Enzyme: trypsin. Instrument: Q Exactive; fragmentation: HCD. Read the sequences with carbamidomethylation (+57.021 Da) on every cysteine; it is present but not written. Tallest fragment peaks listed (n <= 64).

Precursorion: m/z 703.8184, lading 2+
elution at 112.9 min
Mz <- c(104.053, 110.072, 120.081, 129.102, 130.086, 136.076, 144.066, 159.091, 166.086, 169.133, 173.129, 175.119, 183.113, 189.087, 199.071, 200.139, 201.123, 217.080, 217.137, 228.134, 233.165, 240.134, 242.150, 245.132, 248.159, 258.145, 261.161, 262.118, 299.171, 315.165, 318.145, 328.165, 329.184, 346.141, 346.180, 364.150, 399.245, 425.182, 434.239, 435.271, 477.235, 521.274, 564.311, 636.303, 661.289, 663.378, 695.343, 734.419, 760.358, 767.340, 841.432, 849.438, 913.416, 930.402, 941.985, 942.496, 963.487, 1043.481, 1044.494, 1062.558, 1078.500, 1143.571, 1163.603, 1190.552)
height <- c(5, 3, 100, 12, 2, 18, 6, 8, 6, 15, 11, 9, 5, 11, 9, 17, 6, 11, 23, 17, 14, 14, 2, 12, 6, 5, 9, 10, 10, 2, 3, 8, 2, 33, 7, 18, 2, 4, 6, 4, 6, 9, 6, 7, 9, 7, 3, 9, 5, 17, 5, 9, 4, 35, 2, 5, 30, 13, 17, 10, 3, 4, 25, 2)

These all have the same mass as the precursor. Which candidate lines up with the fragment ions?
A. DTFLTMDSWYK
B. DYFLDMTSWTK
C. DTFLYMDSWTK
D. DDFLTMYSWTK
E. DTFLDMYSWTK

DTFLYMDSWTK, option C. Series b and y, matched ions: 6 for A, 3 for B, 11 for C, 3 for D and 9 for E.

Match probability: 99%
Assigned peaks: immonium M (104.05), immonium F (120.08), y1-18 (129.10), y1-17 (130.09), immonium Y (136.08), immonium W (159.09), a2 (189.09), b2-18 (199.07), b2 (217.08), FL-28 internal (233.17), y2 (248.16), FL internal (261.16), b3-18 (346.14), b3 (364.15), y3 (434.24), b4 (477.24), y4 (521.27), y5 (636.30), y6 (767.34), y7 (930.40), y8 (1043.48), y9 (1190.55)